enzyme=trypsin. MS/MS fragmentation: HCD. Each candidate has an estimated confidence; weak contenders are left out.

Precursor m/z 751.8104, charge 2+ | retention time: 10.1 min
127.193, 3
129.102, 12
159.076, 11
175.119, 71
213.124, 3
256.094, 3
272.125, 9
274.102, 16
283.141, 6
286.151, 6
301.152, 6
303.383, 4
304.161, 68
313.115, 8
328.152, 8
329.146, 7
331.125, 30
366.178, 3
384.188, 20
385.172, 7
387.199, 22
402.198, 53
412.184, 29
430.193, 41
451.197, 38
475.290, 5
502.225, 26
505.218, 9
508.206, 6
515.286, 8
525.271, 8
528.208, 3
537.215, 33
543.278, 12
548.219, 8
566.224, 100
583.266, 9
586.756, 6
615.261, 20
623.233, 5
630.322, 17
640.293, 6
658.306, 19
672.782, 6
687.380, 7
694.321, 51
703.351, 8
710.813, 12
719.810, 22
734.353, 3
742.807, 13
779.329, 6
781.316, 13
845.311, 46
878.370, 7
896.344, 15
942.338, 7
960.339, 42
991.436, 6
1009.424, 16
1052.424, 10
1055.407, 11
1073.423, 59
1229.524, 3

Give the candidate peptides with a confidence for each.
TGDGVIDC(triox)KDM(ox)ER 90%

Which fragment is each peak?
566.224 -> y4, 175.119 -> y1, 304.161 -> y2, 1073.423 -> y8, 402.198 -> a5, 694.321 -> y5, 845.311 -> y6, 960.339 -> y7, 430.193 -> b5, 451.197 -> y3, 537.215 -> y8²⁺, 331.125 -> b4, 412.184 -> b5-H2O, 502.225 -> y4-CH4SO, 719.810 -> precursor-CH4SO²⁺, 387.199 -> y3-CH4SO, 615.261 -> y10²⁺, 658.306 -> b7, 630.322 -> y5-CH4SO, 1009.424 -> y8-CH4SO, 274.102 -> b3, 896.344 -> y7-CH4SO, 781.316 -> y6-CH4SO, 742.807 -> precursor-H2O²⁺, 543.278 -> b6, 159.076 -> b2, 1055.407 -> y8-H2O, 1052.424 -> b10, 505.218 -> y8-CH4SO²⁺, 272.125 -> int DGV, 525.271 -> b6-H2O, 515.286 -> a6, 313.115 -> b4-H2O, 548.219 -> y4-H2O, 329.146 -> int GDGV, 942.338 -> y7-H2O, 672.782 -> y11²⁺, 586.756 -> y9²⁺, 286.151 -> y2-H2O, 640.293 -> b7-H2O, 508.206 -> int IDC(triox)K, 256.094 -> b3-H2O, 1229.524 -> y10, 528.208 -> y8-H2O²⁺